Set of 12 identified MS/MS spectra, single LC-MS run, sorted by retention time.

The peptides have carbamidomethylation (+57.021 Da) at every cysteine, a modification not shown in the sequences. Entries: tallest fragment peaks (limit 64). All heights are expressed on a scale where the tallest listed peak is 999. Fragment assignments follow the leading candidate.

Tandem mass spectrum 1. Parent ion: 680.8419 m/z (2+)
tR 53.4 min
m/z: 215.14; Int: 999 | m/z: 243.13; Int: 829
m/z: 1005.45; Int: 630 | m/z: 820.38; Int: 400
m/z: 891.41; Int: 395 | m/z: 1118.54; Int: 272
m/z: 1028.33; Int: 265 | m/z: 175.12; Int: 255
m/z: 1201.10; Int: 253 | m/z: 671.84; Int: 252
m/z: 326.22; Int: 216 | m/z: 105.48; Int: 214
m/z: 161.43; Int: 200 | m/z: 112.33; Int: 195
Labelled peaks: y1 (175.12); y7 (820.38); y8 (891.41); y9 (1005.45); y10 (1118.54); b2 (243.13); a2 (215.14)
Shortlist:
1. ELINAADEDSKR, very likely
Species: Physcomitrium patens
Observed mass: 1359.669 Da

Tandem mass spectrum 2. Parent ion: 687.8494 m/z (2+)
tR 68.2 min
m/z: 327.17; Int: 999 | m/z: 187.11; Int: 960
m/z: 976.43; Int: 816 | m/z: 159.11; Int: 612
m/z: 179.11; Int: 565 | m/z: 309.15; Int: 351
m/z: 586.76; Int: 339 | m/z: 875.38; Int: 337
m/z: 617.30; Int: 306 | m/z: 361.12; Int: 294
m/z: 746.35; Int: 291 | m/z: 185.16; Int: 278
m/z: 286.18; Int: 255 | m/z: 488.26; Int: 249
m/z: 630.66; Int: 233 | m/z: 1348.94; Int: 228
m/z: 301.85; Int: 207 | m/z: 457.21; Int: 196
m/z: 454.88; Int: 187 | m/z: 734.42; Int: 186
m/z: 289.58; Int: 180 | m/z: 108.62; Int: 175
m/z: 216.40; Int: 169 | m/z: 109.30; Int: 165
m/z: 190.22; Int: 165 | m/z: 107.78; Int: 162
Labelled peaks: y4 (488.26); y5 (617.30); y6 (746.35); y7 (875.38); y8 (976.43); b2 (187.11); b3 (286.18); a2 (159.11)
Shortlist:
1. SVVLTEEEGQQR, near certain
Species: Physcomitrium patens
Observed mass: 1373.684 Da

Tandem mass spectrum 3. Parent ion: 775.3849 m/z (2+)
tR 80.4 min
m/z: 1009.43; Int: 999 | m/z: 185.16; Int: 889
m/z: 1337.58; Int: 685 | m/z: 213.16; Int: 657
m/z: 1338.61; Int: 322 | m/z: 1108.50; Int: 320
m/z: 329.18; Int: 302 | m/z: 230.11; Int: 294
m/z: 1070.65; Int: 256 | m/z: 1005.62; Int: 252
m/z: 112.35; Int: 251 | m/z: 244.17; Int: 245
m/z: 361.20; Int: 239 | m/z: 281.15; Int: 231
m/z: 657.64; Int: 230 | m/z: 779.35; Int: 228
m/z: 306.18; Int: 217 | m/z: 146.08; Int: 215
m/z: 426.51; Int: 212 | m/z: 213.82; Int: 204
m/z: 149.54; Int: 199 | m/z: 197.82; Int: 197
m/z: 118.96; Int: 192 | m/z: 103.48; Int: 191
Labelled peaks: y3 (361.20); y7 (779.35); y9 (1009.43); y10 (1108.50); y13 (1337.58); b2 (213.16); a2 (185.16); internal TGA (230.11); internal VTGA (329.18)
Shortlist:
1. IVTGAVTEDSESVDK, very likely
Species: Physcomitrium patens
Observed mass: 1548.755 Da

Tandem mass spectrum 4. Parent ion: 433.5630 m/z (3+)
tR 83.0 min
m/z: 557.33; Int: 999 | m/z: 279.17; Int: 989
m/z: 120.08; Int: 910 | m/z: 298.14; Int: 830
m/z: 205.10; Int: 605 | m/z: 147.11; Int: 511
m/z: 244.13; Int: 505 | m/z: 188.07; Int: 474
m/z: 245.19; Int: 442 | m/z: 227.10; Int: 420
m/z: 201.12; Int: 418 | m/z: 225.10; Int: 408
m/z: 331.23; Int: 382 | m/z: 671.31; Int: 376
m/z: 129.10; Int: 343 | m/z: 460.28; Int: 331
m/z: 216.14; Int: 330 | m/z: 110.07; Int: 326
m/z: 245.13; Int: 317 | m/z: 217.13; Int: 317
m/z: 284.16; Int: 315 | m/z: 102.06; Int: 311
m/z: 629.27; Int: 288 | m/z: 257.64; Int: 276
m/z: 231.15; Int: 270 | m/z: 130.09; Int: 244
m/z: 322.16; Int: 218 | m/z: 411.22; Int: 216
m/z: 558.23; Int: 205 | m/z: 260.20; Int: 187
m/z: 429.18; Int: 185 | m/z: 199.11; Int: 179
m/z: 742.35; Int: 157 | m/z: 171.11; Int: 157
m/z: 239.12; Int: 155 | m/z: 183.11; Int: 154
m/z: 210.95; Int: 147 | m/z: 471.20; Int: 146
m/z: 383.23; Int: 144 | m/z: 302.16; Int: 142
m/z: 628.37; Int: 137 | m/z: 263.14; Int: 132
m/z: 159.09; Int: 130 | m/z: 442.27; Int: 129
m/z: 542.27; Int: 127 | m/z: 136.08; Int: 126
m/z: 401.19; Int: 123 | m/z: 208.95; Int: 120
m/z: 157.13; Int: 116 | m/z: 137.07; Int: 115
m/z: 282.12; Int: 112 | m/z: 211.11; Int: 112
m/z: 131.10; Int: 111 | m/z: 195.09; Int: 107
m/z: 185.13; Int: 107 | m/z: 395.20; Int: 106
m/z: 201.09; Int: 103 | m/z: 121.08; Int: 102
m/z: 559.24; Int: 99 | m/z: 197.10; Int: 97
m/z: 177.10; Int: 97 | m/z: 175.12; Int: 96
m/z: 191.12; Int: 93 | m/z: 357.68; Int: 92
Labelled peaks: y1 (147.11); y2 (260.20); y3 (331.23); y4 (460.28); y5 (557.33); y5++ (279.17); y6 (628.37); b2 (201.12); b4 (395.20); b5 (542.27); b6 (671.31); b7 (742.35); y1-H2O (129.10); y1-NH3 (130.09); y4-H2O (442.27); b2-H2O (183.11); internal SHG (282.12); internal EAP (298.14); internal PEAL (411.22); internal HGFE (471.20); imm. E (102.06); imm. H (110.07); imm. F (120.08)
Shortlist:
1. ISHGFEAPEALK, near certain
Species: Physcomitrium patens
Observed mass: 1297.667 Da

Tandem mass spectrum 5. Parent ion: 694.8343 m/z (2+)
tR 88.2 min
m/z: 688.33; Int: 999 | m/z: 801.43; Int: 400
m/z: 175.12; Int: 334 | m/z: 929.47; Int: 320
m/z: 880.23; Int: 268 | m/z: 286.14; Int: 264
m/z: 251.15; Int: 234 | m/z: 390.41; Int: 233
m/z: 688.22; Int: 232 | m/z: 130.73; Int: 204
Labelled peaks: y1 (175.12); y6 (688.33); y7 (801.43); y8 (929.47)
Shortlist:
1. ADICQLGNDQVR, very likely
Species: Physcomitrium patens
Observed mass: 1387.654 Da

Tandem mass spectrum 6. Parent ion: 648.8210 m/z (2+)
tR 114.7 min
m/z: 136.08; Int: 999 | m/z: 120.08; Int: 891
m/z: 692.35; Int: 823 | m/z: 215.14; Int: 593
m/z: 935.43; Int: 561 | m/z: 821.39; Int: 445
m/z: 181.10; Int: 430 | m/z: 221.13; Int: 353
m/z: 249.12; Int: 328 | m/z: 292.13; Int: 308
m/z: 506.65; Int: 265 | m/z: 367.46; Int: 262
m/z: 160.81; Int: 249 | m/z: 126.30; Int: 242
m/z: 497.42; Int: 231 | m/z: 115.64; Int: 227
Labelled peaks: y7 (692.35); y8 (821.39); y9 (935.43); b2 (249.12); a2 (221.13); internal TL (215.14); imm. F (120.08)
Shortlist:
1. FTLNEGNAGAFR, very likely
Species: Physcomitrium patens
Observed mass: 1295.627 Da

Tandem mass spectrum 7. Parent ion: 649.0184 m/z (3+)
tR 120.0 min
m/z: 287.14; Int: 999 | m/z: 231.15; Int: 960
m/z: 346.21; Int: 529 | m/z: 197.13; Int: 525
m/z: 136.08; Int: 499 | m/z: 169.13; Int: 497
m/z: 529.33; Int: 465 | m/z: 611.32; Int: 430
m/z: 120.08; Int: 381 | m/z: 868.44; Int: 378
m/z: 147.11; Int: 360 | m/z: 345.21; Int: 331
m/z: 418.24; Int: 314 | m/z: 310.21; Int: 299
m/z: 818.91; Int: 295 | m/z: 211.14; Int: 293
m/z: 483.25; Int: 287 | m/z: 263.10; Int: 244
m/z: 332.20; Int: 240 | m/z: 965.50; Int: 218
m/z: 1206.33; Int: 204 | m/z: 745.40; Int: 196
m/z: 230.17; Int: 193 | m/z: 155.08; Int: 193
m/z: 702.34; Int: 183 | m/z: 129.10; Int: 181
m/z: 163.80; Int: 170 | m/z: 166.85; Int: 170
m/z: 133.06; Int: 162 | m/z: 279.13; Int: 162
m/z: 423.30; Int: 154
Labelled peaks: y1 (147.11); y5 (529.33); y8 (868.44); y9 (965.50); y9++ (483.25); y18+++ (611.32); b2 (211.14); b3 (310.21); b4 (423.30); y1-H2O (129.10)
Shortlist:
1. IPVISNVDAAPHSDPATIK, very likely
Species: Physcomitrium patens
Observed mass: 1944.033 Da

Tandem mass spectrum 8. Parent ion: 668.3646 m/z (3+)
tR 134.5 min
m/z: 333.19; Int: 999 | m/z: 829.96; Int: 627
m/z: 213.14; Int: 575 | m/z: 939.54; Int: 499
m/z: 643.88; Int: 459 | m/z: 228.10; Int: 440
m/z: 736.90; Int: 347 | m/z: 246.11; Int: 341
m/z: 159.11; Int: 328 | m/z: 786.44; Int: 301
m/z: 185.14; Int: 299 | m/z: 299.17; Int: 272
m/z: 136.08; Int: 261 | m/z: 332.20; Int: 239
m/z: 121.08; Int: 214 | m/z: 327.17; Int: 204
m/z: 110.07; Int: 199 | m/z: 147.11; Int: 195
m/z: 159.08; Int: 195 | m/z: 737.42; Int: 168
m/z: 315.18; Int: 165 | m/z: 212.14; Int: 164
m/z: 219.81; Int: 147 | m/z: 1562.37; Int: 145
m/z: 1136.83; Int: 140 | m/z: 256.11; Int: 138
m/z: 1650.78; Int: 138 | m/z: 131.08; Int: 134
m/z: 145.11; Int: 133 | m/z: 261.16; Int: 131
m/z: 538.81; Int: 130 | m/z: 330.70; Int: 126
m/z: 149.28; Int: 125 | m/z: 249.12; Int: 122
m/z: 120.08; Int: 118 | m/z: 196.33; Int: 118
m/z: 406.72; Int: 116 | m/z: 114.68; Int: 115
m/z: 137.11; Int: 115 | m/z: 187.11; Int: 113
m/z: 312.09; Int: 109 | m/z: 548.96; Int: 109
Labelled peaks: y1 (147.11); y9 (939.54); y10++ (538.81); y12++ (643.88); y14++ (736.90); y15++ (786.44); y16++ (829.96); b2 (159.08); b3 (246.11); b3-H2O (228.10); b4-H2O (327.17); a2 (131.08); internal SV-CO (159.11); internal SV (187.11); imm. H (110.07)
Shortlist:
1. TGSVSVGEPLHPDLPVGTIK, very likely
Species: Physcomitrium patens
Observed mass: 2002.072 Da

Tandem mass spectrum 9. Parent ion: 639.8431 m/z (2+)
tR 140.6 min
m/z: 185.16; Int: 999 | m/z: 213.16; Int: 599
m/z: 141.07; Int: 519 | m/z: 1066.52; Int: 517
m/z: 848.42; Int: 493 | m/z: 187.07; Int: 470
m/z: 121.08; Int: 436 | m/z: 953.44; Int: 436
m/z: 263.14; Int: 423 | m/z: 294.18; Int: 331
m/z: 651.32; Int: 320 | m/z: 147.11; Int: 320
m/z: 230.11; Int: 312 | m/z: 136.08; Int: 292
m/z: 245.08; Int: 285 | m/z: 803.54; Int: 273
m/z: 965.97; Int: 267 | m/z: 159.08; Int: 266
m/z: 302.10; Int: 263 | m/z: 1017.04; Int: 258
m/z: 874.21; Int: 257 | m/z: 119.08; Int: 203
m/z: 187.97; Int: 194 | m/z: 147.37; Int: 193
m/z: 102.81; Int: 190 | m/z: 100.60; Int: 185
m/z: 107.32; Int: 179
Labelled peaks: y1 (147.11); y5 (651.32); y8 (953.44); y9 (1066.52); b2 (213.16); a2 (185.16)
Shortlist:
1. LVLSTNPFMEK, very likely
Observed mass: 1277.672 Da

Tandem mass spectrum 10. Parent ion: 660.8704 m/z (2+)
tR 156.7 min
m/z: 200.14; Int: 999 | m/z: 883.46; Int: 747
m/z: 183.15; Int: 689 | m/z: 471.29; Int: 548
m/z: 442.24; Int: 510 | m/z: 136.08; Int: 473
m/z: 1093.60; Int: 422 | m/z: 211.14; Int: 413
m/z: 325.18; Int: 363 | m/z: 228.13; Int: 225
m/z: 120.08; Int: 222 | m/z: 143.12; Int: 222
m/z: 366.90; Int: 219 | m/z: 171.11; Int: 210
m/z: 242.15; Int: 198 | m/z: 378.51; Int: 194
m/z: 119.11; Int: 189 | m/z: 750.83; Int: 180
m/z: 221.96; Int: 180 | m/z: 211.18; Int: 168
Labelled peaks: y4 (471.29); y7 (883.46); y7++ (442.24); y9 (1093.60); b2 (228.13); b3 (325.18); a2 (200.14); internal LP-CO (183.15); internal LP (211.14)
Shortlist:
1. NLPLPWEPLNK, very likely
Observed mass: 1319.726 Da

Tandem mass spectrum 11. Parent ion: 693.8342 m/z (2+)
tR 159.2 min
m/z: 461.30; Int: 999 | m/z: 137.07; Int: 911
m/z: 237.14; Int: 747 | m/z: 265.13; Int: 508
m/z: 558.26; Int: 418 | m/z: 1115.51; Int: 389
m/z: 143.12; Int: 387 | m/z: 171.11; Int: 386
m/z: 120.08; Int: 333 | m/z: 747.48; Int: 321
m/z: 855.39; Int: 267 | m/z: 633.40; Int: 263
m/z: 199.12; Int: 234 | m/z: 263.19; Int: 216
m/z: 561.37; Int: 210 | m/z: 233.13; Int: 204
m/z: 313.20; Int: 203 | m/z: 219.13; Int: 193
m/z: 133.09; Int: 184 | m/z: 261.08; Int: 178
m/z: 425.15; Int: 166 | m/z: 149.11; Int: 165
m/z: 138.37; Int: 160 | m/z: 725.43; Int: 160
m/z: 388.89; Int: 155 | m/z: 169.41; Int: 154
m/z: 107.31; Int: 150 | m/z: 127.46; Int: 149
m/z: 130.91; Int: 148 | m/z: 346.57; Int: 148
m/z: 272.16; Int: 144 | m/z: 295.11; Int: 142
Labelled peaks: y7 (855.39); y9 (1115.51); y9++ (558.26); b2 (171.11); b3 (272.16); a2 (143.12); imm. F (120.08)
Shortlist:
1. GLTPYDFVESMK, very likely
Species: Physcomitrium patens
Observed mass: 1385.654 Da

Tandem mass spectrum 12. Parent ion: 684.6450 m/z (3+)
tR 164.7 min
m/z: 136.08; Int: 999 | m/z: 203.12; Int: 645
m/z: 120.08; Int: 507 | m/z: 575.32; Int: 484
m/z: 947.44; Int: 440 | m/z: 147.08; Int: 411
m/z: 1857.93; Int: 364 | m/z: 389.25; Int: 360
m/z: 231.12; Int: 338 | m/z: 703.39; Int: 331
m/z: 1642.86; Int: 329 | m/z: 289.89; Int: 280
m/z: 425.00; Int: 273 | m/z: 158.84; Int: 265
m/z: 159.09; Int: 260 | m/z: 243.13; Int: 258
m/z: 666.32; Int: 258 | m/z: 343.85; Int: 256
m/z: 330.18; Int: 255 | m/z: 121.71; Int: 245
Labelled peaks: y3 (389.25); y4 (575.32); y5 (703.39); y7 (947.44); b2 (231.12); a2 (203.12); imm. F (120.08); imm. Y (136.08); imm. W (159.09)
Shortlist:
1. MVFDYYASGAEDQWTLR, very likely
Species: Physcomitrium patens
Observed mass: 2050.913 Da

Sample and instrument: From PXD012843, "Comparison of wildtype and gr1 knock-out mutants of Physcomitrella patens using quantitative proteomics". Derived from Physcomitrium patens. Sample details: material: protonema; treatment: high light; time: 1 h; mixed genotypes: wild type background (plastid roGFP2 sensor line) and gr1 knockout. The enzyme used for digestion was trypsin. Acquisition details: instrument Q Exactive, fragmentation HCD.